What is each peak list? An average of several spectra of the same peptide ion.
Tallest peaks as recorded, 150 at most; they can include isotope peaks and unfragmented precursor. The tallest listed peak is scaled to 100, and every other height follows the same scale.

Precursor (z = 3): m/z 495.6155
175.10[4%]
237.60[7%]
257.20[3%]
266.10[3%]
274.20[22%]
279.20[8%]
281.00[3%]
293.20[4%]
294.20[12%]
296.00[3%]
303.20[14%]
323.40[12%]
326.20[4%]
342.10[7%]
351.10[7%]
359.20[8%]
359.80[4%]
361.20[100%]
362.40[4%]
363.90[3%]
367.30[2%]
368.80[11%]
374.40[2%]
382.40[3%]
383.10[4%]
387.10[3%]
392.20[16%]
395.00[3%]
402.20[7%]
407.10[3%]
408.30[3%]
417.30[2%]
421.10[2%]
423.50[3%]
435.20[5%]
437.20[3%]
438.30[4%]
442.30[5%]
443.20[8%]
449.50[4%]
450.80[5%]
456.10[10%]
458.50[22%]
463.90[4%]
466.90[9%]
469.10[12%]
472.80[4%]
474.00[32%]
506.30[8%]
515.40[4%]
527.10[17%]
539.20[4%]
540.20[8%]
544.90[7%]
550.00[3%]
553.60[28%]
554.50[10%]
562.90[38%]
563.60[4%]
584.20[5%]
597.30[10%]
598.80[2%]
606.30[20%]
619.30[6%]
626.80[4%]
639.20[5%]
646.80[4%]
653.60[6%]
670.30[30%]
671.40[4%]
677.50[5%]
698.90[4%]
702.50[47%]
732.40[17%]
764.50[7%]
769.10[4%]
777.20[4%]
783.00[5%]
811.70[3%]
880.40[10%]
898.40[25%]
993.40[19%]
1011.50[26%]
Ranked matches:
  EALQDLIDLISVR (99%)
PTMs: none; Calculated monoisotopic mass: 1483.8246 Da; Matched intensity: 48%; Bond coverage: 9 of 12; Source protein: Serine/threonine-protein phosphatase 2A 56 kDa regulatory subunit delta 1 isoform (par1, Q10428); Position in protein: 150-162; Taxon: Schizosaccharomyces pombe
Fragment matches: 175.10 y1, 274.20 y2, 361.20 y3, 294.20 y5^2, 702.50 y6, 442.30 b4, 279.20 b5^2, 670.30 b6, 392.20 b7^2, 898.40 b8, 1011.50 b9, 506.30 b9^2, 562.90 b10^2, 606.30 b11^2, 539.20 b5-18, 540.20 b5-17, 880.40 b8-18, 597.30 b11-18^2, 362.40 y3 iso1, 671.40 b6 iso1

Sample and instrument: Species sampled: Schizosaccharomyces pombe. Peptide fragmentation: CID. Low-resolution MS/MS; allow 0.5 m/z on fragment masses.